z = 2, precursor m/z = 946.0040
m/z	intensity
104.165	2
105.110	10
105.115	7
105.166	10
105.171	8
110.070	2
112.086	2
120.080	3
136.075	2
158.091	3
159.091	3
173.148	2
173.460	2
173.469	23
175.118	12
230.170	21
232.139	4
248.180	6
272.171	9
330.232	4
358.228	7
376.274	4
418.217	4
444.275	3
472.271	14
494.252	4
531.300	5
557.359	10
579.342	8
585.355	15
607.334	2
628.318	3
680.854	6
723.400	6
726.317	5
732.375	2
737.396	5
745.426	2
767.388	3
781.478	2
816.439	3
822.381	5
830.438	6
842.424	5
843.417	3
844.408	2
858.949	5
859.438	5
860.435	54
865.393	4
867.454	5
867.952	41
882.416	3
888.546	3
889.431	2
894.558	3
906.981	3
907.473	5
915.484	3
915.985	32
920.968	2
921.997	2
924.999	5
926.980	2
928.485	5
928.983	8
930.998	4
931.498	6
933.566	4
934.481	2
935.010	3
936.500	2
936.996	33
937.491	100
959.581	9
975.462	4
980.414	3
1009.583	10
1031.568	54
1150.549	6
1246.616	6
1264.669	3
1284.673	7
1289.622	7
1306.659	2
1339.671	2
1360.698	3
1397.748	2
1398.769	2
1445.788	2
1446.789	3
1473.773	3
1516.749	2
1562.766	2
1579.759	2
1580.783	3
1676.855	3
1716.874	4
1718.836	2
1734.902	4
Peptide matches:
  [TMT6plex]-QNLPVIDQSNLWGR and a sodium ion in place of a proton (+21.982 Da), position not fixed by the fragments (90%)
Protein: Putative woronin body protein (CTHT_0014000, G0S1L2) | Measured neutral mass: 1889.993 Da
Assignments:
* 937.491 = precursor-NH3^2
* 1031.568 = b(7)
* 860.435 = y(7)
* 936.996 = precursor-H2O^2
* 230.170 = whole tag
* 585.355 = b(3)
* 472.271 = b(2)
* 175.118 = y(1)
* 557.359 = a(3)
* 358.228 = b(1)
* 1289.622 = y(11)-NH3
* 531.300 = y(4)
* 842.424 = y(7)-H2O
* 232.139 = y(2)
* 1716.874 = b(13)
* 418.217 = y(3)
* 330.232 = a(1)
* 843.417 = y(7)-NH3
* 894.558 = b(6)
* 1360.698 = b(10)
* 628.318 = y(5)-NH3
* 1473.773 = b(11)
* 767.388 = y(13)^2
* 159.091 = immonium W
* 980.414 = y(8)-NH3
* 444.275 = a(2)
* 1446.789 = a(11) M+1
* 158.091 = y(1)-NH3
* 1516.749 = y(13)-NH3
* 781.478 = b(5)
* 1306.659 = y(11)
* 112.086 = immonium R-NH3
* 1445.788 = a(11)
* 732.375 = y(6)

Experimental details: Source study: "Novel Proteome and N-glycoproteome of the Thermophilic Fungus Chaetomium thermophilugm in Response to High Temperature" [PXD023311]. The sample was sourced from Thermochaetoides thermophila. Experimental condition: strain: CGMCC 3.17990; material: mycelium; medium: CCM medium; time: 3 days growth; temperature: 30, 50 and 55 °C mixed in one TMT set; fraction: 16. Cleaved with trypsin. Fragmentation: HCD; instrument: Q Exactive Plus.